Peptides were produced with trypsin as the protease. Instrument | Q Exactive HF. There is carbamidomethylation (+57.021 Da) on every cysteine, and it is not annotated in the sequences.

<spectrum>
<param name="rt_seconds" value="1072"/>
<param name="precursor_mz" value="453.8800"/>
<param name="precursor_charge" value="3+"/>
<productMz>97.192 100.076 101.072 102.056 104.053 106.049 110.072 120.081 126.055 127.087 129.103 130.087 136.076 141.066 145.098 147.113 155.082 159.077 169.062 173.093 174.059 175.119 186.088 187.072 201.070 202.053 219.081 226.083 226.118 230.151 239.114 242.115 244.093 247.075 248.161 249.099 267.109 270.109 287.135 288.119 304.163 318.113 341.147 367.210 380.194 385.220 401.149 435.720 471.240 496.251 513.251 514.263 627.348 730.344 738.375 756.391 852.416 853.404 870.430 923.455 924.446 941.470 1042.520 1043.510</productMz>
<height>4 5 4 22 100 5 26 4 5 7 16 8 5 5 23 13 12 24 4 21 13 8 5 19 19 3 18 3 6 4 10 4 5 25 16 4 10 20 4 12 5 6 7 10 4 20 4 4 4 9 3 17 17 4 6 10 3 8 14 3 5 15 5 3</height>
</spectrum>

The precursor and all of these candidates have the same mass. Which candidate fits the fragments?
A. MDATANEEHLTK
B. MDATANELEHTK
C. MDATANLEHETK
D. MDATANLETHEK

B = MDATANELEHTK. Matched b and y ions per candidate: 11 for A, 13 for B, 11 for C and 10 for D.

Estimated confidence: 99%
Explained peaks: M immonium at 104.053 | H immonium at 110.072 | b(2)+ at 247.075 | int. DA-CO at 159.077 | int. AT-CO at 145.098 | E immonium at 102.056 | int. AT at 173.093 | y(3)+ at 385.220 | int. DAT-H2O at 270.109 | int. DA at 187.072 | a(2)+ at 219.081 | y(4)+ at 514.263 | y(5)+ at 627.348 | y(2)+ at 248.161 | y(1)-H2O+ at 129.103 | y(8)+ at 941.470 | y(7)+ at 870.430 | y(1)+ at 147.113 | int. DAT at 288.119 | int. AT-H2O at 155.082 | int. HT at 239.114 | int. EH at 267.109 | y(6)+ at 756.391 | y(3)-H2O+ at 367.210 | y(4)-H2O+ at 496.251 | y(1)-NH3+ at 130.087 | y(7)-NH3+ at 853.404 | y(6)-H2O+ at 738.375 | b(3)+ at 318.113 | int. NE at 244.093 | int. AN at 186.088 | y(9)+ at 1042.520 | y(8)-NH3+ at 924.446 | y(7)++ at 435.720 | int. LEH at 380.194 | y(2)-H2O+ at 230.151 | int. TAN at 287.135 | b(4)-H2O+ at 401.149 | int. EH-H2O at 249.099 | y(8)++ at 471.240 | y(8)-H2O+ at 923.455 | int. NE-H2O at 226.083 | y(9)-NH3++ at 513.251 | y(7)-H2O+ at 852.416